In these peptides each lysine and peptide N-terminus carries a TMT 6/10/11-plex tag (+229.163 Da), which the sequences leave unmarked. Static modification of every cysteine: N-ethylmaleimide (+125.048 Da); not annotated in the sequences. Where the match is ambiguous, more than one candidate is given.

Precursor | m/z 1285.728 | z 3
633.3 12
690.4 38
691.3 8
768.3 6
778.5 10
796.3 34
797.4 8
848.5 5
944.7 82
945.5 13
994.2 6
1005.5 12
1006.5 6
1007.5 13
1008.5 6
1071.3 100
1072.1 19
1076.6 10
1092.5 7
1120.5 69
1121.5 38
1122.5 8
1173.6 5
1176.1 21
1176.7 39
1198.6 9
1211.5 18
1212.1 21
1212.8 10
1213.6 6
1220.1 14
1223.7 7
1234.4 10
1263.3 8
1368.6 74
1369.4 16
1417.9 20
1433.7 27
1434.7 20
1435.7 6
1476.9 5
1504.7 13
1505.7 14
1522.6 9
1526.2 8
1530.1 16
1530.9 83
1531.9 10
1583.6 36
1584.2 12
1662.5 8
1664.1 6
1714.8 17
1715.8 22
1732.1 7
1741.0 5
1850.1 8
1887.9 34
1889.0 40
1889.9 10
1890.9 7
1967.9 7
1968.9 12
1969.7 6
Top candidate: SSGATYPNIPLSSPLPGVPKPIFATVDGQEK
How sure: 99%
Also possible: none found
Modified residues: only the fixed ones
Backbone bonds with an ion: 15 of 30
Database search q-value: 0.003
Cleavage: one end was not made by the enzyme
Fragment assignments:
633.3 12 y3 or b5
690.4 38 y4
691.3 8 y4 M+1
768.3 6 a6
778.5 10 ?
796.3 34 b6
797.4 8 b6 M+1
848.5 5 ?
944.7 82 y13²⁺
945.5 13 ?
994.2 6 y14²⁺
1005.5 12 y7
1006.5 6 y7 M+1
1007.5 13 b8
1008.5 6 b8 M+1
1071.3 100 y16²⁺
1072.1 19 ?
1076.6 10 y8
1092.5 7 a9
1120.5 69 b9
1121.5 38 b9 M+1
1122.5 8 ?
1173.6 5 ?
1176.1 21 y18²⁺
1176.7 39 ?
1198.6 9 ?
1211.5 18 ?
1212.1 21 b20²⁺
1212.8 10 ?
1213.6 6 ?
1220.1 14 y19²⁺
1223.7 7 y9
1234.4 10 ?
1263.3 8 y20²⁺
1368.6 74 y22²⁺
1369.4 16 ?
1417.9 20 ?
1433.7 27 y11
1434.7 20 y11 M+1
1435.7 6 ?
1476.9 5 ?
1504.7 13 b13
1505.7 14 b13 M+1
1522.6 9 ?
1526.2 8 ?
1530.1 16 y25²⁺
1530.9 83 ?
1531.9 10 ?
1583.6 36 b27²⁺
1584.2 12 ?
1662.5 8 y27²⁺
1664.1 6 ?
1714.8 17 b15
1715.8 22 b15 M+1
1732.1 7 ?
1741.0 5 ?
1850.1 8 ?
1887.9 34 y13
1889.0 40 y13 M+1
1889.9 10 ?
1890.9 7 ?
1967.9 7 b18
1968.9 12 ?
1969.7 6 ?

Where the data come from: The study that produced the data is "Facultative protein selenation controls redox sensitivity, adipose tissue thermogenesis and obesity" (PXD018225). In terms of species, the sample is from Mus musculus. The protease here was trypsin. Note that the data were acquired on LTQ Orbitrap Velos with CID fragmentation. Low-resolution MS/MS; allow 0.5 m/z on fragment masses.